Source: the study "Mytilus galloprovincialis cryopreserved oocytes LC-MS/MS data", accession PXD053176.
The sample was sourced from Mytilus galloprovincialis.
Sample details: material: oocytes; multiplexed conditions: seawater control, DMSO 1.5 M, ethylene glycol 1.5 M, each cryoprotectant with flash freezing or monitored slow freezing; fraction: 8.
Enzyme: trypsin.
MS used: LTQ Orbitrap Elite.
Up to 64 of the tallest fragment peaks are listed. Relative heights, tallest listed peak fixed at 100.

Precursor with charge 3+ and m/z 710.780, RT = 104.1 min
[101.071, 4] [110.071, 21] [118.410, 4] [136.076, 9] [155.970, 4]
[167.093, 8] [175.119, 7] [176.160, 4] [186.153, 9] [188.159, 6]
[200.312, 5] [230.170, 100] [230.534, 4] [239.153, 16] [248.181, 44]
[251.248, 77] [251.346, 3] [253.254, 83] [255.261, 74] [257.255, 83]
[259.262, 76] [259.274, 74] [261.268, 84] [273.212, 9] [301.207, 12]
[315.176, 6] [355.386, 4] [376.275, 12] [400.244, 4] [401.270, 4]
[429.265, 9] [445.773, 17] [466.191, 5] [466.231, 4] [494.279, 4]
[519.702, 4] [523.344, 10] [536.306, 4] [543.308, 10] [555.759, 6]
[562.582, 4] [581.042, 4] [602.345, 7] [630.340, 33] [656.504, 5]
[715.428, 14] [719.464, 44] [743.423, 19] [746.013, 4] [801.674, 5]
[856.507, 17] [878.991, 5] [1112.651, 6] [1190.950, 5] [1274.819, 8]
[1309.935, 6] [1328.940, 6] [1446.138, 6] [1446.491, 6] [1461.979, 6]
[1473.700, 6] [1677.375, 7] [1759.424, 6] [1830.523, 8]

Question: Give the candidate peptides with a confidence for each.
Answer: {"[TMT6plex]-AQNSILPTK[TMT6plex]PVFK[TMT6plex]": "99%"}

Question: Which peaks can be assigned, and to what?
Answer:
intact tag: 230.17
y4: 719.46
b4: 630.34
b5: 743.42
b6: 856.51
a5: 715.43
b1: 301.21
y1: 376.28
y2: 523.34
b3: 543.31
a1: 273.21
b2: 429.27
y7: 1274.82
a4: 602.35
Imm-Q: 101.07
a2: 401.27

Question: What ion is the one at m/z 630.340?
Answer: m/z 630.340, ion b4, the first 4 residues (AQNS), charge 1+.

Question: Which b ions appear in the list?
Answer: b1, b2, b3, b4, b5 and b6.

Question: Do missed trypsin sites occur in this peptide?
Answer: Missed sites: 0.